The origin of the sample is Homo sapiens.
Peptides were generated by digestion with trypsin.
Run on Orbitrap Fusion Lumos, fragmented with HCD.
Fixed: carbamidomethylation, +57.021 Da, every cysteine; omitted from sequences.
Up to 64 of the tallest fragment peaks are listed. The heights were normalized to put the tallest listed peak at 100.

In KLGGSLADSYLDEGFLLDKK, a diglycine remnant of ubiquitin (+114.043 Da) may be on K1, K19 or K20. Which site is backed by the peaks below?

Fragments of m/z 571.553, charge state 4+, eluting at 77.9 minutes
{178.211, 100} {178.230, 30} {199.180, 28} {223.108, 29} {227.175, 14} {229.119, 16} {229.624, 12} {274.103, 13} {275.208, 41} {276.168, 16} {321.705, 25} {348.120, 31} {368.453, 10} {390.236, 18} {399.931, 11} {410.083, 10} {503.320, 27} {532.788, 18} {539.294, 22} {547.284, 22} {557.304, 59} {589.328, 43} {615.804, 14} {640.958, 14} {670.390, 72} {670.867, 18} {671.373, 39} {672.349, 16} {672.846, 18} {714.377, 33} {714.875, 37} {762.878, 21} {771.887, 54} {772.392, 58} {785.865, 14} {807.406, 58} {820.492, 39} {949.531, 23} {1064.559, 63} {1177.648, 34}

K1 is the modified position, so the peptide reads K[GG]LGGSLADSYLDEGFLLDKK. The assignment to K1 agrees with b5 at 557.304, b6 at 670.390 and y9 at 1064.559, while the assignment to K19 does not. There is a fit between b5 at 557.304, b6 at 670.390 and y9 at 1064.559 and K1, and none between b5 at 557.304, b6 at 670.390 and y9 at 1064.559 and K20.

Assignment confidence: 99%
Peaks accounted for: 199.18 -> int(LL-28); 227.18 -> int(LL); 229.12 -> int(LD); 274.10 -> int(ADS); 275.21 -> y2; 390.24 -> y3; 503.32 -> y4; 532.79 -> y9^2+; 539.29 -> b5-18; 557.30 -> b5; 589.33 -> y10^2+; 670.39 -> b6; 670.87 -> y11^2+; 714.38 -> y12^2+; 714.88 -> y12^2+ M+1; 762.88 -> y13-18^2+; 771.89 -> y13^2+; 772.39 -> y13^2+ M+1; 807.41 -> y14^2+; 820.49 -> y7; 949.53 -> y8; 1064.56 -> y9; 1177.65 -> y10